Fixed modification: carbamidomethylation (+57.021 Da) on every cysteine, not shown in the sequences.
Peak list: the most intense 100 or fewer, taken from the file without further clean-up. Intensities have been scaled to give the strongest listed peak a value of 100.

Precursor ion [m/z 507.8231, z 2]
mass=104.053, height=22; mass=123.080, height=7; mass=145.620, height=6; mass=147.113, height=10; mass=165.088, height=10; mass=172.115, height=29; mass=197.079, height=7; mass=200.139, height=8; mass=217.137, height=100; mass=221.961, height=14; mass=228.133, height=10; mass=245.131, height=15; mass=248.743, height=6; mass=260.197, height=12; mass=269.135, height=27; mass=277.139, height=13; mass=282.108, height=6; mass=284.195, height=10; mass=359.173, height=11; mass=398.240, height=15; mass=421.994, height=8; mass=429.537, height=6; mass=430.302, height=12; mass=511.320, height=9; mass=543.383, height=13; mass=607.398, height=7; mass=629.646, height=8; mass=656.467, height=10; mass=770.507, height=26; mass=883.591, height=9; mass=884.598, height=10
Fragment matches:
* 104.05 = imm. M
* 147.11 = y1
* 200.14 = internal LN-CO
* 217.14 = a2
* 228.13 = internal LN
* 245.13 = b2
* 260.20 = y2
* 284.20 = internal LLG
* 359.17 = b3
* 398.24 = internal NLLG
* 430.30 = y4
* 543.38 = y5
* 656.47 = y6
* 770.51 = y7
* 883.59 = y8
Peptide call: MLNLLGILK
Chance of being right: 99%
Mods: none; Precursor mass error: +0.9 ppm; Bond coverage: 7 of 8; Protein match: Intraflagellar transport protein 81 homolog (Ift81, O35594); Order not fixed by the main ion series: G6-I7

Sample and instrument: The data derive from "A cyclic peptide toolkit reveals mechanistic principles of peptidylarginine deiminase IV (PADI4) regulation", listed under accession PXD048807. In terms of species, the sample is from Mus musculus. Proteolysis was carried out with trypsin. Fragmentation was carried out by HCD, with Q Exactive as the instrument.